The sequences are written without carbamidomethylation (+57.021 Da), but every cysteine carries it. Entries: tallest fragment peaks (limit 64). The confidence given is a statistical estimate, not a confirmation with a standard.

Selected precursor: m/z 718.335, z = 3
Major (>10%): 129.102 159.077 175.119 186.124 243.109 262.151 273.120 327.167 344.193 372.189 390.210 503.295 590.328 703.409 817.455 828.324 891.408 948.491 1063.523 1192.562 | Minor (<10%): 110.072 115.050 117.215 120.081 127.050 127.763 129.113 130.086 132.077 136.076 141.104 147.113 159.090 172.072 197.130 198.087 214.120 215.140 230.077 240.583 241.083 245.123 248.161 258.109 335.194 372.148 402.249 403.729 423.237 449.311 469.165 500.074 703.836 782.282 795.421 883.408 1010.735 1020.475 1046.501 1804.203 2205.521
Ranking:
#1 PSMTSSKGGQEDMNLSLQSR: 99%
PTMs: none; Calculated mass: 2151.9889 Da; Share of listed intensity explained: 54%; Backbone bonds with an ion: 10 of 19; Source protein: AT-rich interactive domain-containing protein 1A (ARID1A, O14497); Position in protein: 616-635; Protein's organism: Homo sapiens; Residues the ladder does not order: P1-Q10
Assigned peaks: {"y(1)": 175.119, "y(2)": 262.151, "y(3)": 390.210, "y(4)": 503.295, "y(5)": 590.328, "y(6)": 703.409, "y(7)": 817.455, "y(8)": 948.491, "y(9)": 1063.523, "y(10)": 1192.562, "y(2)-NH3": 245.123, "y(9)-NH3": 1046.501, "int(GG)": 115.050, "int(KG)": 186.124, "int(GGQ)": 243.109, "int(QE)": 258.109, "R immonium": 129.113}

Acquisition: Biological source: Homo sapiens. Precursor fragmentation: HCD.